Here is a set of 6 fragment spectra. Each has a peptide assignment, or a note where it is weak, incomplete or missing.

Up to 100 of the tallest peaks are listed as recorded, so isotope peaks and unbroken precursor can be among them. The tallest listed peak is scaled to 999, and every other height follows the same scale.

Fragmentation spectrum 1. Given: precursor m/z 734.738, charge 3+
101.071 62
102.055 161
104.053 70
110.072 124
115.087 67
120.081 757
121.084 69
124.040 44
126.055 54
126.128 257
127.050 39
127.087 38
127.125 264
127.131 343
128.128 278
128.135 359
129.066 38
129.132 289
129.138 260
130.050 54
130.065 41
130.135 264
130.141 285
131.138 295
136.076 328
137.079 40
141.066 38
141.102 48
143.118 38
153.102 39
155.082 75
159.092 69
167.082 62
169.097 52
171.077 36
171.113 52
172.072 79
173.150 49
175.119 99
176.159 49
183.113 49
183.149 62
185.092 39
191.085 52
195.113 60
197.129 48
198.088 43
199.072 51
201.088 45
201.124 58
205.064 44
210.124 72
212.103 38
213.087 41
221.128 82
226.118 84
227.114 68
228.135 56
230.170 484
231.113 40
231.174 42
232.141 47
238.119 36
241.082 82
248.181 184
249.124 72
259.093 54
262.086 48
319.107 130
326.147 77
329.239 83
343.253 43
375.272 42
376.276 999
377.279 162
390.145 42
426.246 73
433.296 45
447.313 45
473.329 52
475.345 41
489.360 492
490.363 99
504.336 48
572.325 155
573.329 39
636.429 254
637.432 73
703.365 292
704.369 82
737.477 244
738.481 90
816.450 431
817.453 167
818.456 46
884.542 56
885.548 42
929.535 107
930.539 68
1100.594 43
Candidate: [+229.1629]-VNEMIIGGGM[+15.9949]AFTFLK[+229.1629]
Estimated confidence: good, 90%
Fragment annotation: 102.055 immonium E; 104.053 immonium M; 120.081 immonium F; 121.084 immonium F isotope; 126.128 tag reporter; 127.125 tag reporter; 127.131 tag reporter; 128.128 tag reporter; 128.135 tag reporter; 129.132 tag reporter; 129.138 tag reporter; 130.135 tag reporter; 130.141 tag reporter; 131.138 tag reporter; 143.118 int(IG-CO); 171.113 int(IG); 172.072 int(GGG); 205.064 int(GM[+15.9949]); 221.128 int(FT-CO); 228.135 int(IGG); 230.170 whole tag; 231.113 int(FT-H2O); 231.174 whole tag isotope; 249.124 int(FT); 262.086 int(GGM[+15.9949]); 319.107 int(GGGM[+15.9949]); 329.239 b1; 376.276 y1; 377.279 y1 isotope; 489.360 y2; 490.363 y2 isotope; 572.325 b3; 573.329 b3 isotope; 636.429 y3; 637.432 y3 isotope; 703.365 b4; 704.369 b4 isotope; 737.477 y4; 738.481 y4 isotope; 816.450 b5; 817.453 b5 isotope; 818.456 b5 2nd isotope; 884.542 y5; 885.548 y5 isotope; 929.535 b6; 930.539 b6 isotope; 1100.594 b9

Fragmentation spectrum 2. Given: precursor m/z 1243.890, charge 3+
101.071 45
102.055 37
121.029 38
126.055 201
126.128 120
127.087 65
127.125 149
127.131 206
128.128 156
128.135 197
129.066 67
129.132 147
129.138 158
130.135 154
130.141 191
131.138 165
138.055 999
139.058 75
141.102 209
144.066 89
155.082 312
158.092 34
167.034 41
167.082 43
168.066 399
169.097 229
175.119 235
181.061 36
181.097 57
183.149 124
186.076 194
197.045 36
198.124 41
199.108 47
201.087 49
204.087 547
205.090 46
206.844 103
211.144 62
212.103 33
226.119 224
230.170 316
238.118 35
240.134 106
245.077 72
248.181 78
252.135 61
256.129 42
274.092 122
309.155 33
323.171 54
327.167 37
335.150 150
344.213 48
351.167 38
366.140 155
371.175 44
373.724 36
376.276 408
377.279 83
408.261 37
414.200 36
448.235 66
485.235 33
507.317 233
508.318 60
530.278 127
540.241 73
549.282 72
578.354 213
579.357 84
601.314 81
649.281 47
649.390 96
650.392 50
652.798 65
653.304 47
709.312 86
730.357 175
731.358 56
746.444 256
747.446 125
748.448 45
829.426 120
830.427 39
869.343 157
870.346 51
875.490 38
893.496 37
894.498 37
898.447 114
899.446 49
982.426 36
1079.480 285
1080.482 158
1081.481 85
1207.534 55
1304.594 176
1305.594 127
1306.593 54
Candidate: no confident match

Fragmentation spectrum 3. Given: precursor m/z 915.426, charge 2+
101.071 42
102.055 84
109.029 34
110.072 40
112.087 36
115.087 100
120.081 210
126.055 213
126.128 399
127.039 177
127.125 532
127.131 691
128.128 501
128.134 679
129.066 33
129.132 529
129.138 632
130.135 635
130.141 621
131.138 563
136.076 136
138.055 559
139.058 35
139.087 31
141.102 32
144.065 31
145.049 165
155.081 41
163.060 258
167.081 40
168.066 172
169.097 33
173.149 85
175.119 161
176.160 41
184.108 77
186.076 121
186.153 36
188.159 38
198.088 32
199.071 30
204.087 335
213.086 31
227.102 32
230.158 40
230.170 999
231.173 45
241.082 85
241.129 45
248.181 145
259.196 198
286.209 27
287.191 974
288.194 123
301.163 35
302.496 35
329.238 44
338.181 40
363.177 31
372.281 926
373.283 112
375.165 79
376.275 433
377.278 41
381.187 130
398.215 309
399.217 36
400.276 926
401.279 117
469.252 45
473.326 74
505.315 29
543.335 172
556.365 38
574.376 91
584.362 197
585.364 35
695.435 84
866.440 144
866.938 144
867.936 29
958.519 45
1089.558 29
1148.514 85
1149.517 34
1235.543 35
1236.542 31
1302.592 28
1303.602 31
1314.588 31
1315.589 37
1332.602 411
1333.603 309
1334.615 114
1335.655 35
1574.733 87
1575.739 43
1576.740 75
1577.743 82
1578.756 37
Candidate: [+229.1629]-GLPSPYNMSSAPGS[+79.9663]R
Estimated confidence: good, 95%
Fragment annotation: 112.087 immonium R-NH3; 126.128 tag reporter; 127.125 tag reporter; 127.131 tag reporter; 128.128 tag reporter; 128.134 tag reporter; 129.132 tag reporter; 129.138 tag reporter; 130.135 tag reporter; 130.141 tag reporter; 131.138 tag reporter; 136.076 immonium Y; 141.102 int(AP-CO); 155.081 int(PG); 169.097 int(AP); 175.119 y1; 230.170 whole tag; 231.173 whole tag isotope; 259.196 a1; 287.191 b1; 288.194 b1 isotope; 301.163 y3-H3PO4; 372.281 a2; 373.283 a2 isotope; 375.165 int(PYN); 398.215 y4-H3PO4; 399.217 y4-H3PO4 isotope; 400.276 b2; 401.279 b2 isotope; 469.252 y5-H3PO4; 556.365 a4; 584.362 b4; 585.364 b4 isotope; 866.440 precursor-H3PO4²⁺; 866.938 precursor-H3PO4²⁺ isotope; 958.519 b7; 1089.558 b8; 1148.514 y11-H3PO4; 1149.517 y11-H3PO4 isotope; 1235.543 y12-H3PO4; 1236.542 y12-H3PO4 isotope; 1332.602 y13-H3PO4; 1333.603 y13-H3PO4 isotope; 1334.615 y13-H3PO4 2nd isotope

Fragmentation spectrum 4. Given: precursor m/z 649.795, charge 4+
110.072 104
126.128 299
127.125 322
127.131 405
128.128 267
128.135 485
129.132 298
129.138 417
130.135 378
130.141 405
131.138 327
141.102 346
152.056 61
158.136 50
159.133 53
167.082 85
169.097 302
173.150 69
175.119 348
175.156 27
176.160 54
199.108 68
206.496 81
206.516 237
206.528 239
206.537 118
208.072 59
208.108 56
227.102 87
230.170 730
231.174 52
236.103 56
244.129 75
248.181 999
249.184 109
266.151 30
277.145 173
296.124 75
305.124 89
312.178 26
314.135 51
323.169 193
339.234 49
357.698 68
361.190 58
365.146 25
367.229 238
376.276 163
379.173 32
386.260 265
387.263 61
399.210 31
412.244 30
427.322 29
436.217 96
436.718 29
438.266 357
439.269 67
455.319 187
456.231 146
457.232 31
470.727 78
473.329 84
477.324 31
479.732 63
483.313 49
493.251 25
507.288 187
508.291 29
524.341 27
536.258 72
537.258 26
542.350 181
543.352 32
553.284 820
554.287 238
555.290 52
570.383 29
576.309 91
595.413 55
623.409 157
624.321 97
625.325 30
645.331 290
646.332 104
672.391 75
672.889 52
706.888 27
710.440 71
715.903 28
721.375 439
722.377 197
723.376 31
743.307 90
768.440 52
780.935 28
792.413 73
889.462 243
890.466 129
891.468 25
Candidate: no peptide assigned

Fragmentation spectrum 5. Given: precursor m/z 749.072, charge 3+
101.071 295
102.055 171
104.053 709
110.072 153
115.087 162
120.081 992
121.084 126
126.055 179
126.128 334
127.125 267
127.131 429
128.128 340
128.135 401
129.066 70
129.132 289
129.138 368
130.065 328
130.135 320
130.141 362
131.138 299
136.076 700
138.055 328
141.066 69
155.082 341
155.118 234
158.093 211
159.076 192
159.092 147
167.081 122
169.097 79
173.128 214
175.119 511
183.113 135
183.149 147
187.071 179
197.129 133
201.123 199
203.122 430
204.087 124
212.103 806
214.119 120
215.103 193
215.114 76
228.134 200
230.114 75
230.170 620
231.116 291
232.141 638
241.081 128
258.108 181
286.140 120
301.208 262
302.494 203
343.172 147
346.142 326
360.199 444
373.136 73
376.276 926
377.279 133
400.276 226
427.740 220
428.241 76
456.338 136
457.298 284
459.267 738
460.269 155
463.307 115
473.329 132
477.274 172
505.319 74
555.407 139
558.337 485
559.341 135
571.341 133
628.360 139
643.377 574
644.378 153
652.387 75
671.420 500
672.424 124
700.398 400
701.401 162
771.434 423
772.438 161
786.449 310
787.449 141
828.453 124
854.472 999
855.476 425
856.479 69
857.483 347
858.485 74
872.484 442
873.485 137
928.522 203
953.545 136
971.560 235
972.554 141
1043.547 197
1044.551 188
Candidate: [+229.1629]-AVGWGATVMVDAADLVVQGR with an M+1 precursor
Estimated confidence: firm, 99%
Fragment annotation: 101.071 immonium Q; 104.053 immonium M; 126.128 tag reporter; 127.125 tag reporter; 127.131 tag reporter; 128.128 tag reporter; 128.135 tag reporter; 129.066 int(GA); 129.132 tag reporter; 129.138 tag reporter; 130.135 tag reporter; 130.141 tag reporter; 131.138 tag reporter; 158.093 y1-NH3; 159.076 int(DA-CO); 159.092 immonium W; 173.128 int(TV-CO); 175.119 y1; 183.113 int(TV-H2O); 187.071 int(DA); 201.123 int(TV); 203.122 int(VM-CO); 212.103 int(GAT-H2O); 215.103 int(VD); 215.114 y2-NH3; 228.134 int(VQ); 230.114 int(GAT); 230.170 whole tag; 231.116 int(VM); 232.141 y2; 258.108 int(DAA); 286.140 int(VDA); 301.208 b1; 343.172 y3-NH3; 346.142 int(MVD); 360.199 y3; 373.136 int(DAAD); 400.276 b2; 457.298 b3; 459.267 y4; 460.269 y4 isotope; 558.337 y5; 559.341 y5 isotope; 643.377 b4; 644.378 b4 isotope; 671.420 y6; 672.424 y6 isotope; 700.398 b5; 701.401 b5 isotope; 771.434 b6; 772.438 b6 isotope; 786.449 y7; 787.449 y7 isotope; 854.472 b7-H2O; 855.476 b7-H2O isotope; 856.479 b7-H2O 2nd isotope; 857.483 y8; 858.485 y8 isotope; 872.484 b7; 873.485 b7 isotope; 928.522 y9; 953.545 b8-H2O; 971.560 b8; 972.554 b8 isotope; 1043.547 y10; 1044.551 y10 isotope

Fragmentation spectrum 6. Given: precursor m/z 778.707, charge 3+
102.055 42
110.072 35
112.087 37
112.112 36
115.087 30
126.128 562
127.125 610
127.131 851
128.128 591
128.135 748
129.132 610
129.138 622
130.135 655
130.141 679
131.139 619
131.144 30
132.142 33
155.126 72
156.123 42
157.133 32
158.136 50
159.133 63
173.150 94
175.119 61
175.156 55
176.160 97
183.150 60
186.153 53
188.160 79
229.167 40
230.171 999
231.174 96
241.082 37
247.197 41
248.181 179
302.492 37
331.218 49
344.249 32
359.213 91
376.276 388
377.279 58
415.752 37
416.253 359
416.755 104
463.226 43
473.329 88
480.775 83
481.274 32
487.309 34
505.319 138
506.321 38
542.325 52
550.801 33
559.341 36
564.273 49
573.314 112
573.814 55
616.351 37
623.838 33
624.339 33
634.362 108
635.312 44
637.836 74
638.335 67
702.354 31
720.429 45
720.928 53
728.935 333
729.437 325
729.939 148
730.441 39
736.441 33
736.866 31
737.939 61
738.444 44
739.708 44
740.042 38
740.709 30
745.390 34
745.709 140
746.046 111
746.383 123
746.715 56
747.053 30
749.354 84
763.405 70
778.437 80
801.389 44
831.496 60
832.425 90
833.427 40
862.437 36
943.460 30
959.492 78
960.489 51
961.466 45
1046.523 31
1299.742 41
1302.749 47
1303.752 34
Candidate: [+229.1629]-EK[+229.1629]DEANEES[+79.9663]EEEK[+229.1629] with an M+1 precursor
Estimated confidence: firm, 99%
Fragment annotation: 102.055 immonium E; 126.128 tag reporter; 127.125 tag reporter; 127.131 tag reporter; 128.128 tag reporter; 128.135 tag reporter; 129.132 tag reporter; 129.138 tag reporter; 130.135 tag reporter; 130.141 tag reporter; 131.139 tag reporter; 131.144 tag reporter; 132.142 tag reporter isotope; 230.171 whole tag; 231.174 whole tag isotope; 331.218 a1; 359.213 b1; 376.276 y1; 377.279 y1 isotope; 416.253 b3²⁺; 416.755 b3²⁺ isotope; 480.775 b4²⁺; 481.274 b4²⁺ isotope; 487.309 y2-H2O; 505.319 y2; 506.321 y2 isotope; 573.314 b6²⁺; 573.814 b6²⁺ isotope; 616.351 y3-H2O; 634.362 y3; 637.836 b7²⁺; 638.335 b7²⁺ isotope; 702.354 b8²⁺; 736.866 b9-H3PO4²⁺; 745.390 y4-H2O; 745.709 precursor-H3PO4³⁺; 746.046 precursor-H3PO4³⁺ isotope; 746.383 precursor-H3PO4³⁺ 2nd isotope; 746.715 precursor-H3PO4³⁺ 3rd isotope; 763.405 y4; 801.389 b10-H3PO4²⁺; 831.496 b3; 832.425 y5-H3PO4; 833.427 y5-H3PO4 isotope; 961.466 y6-H3PO4

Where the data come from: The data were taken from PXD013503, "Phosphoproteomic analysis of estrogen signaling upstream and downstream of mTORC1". Sample origin: Homo sapiens. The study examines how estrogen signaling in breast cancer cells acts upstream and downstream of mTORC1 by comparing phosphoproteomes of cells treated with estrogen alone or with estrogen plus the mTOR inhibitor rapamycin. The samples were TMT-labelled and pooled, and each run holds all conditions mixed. Which instrument? Q Exactive.